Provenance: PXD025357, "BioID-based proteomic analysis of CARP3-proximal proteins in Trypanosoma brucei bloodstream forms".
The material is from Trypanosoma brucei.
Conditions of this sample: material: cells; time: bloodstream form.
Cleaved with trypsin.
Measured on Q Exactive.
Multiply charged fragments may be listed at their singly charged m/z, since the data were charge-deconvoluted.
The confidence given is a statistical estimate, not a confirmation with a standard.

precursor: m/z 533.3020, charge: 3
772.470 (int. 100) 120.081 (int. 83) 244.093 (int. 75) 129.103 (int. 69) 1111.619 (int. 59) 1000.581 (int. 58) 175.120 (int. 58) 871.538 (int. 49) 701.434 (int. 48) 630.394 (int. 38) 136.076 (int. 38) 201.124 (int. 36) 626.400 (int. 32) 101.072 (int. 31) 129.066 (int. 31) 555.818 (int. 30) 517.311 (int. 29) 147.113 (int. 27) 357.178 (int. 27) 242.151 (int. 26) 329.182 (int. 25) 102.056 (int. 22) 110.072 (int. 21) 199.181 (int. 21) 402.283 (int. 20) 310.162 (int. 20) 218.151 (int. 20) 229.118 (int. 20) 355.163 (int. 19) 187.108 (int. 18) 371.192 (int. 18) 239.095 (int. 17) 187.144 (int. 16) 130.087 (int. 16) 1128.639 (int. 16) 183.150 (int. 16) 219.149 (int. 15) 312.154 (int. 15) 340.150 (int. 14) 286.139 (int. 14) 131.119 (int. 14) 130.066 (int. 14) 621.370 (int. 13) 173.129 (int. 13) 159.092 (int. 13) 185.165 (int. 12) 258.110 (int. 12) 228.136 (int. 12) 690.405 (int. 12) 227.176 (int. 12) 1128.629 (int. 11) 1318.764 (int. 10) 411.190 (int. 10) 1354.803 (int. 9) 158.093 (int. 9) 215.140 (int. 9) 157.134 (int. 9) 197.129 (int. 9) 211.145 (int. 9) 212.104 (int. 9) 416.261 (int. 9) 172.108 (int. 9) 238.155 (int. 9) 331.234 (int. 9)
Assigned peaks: 175.120: y1; 402.283: y3; 517.311: y4; 630.394: y5; 701.434: y6; 772.470: y7; 871.538: y8; 1000.581: y9; 1128.639: y10; 621.370: y11^2+; 1354.803: y12; 129.066: b2; 244.093: b3; 357.178: b4; 158.093: y1-NH3; 1111.619: y10-NH3; 555.818: y10-H2O^2+; 101.072: a2; 329.182: a4; 199.181: LL-CO internal; 201.124: DL-CO internal; 227.176: LL internal; 229.118: DL internal; 242.151: LQ internal; 258.110: QE internal; 286.139: GDL internal; 371.192: LQE internal; 102.056: Imm-E
Proposed peptide: AGDLLQEVAALDVKR [0.99]
PTMs: none
Formula: C69H120N20O23
Precursor error: +0.4 ppm
Explained intensity: 58%
Cleavages seen: 12 of 14
Taxon: Trypanosoma brucei
Precursor neutral mass: 1596.884 Da
Order not shown by the fragments: A1-G2, V13-K14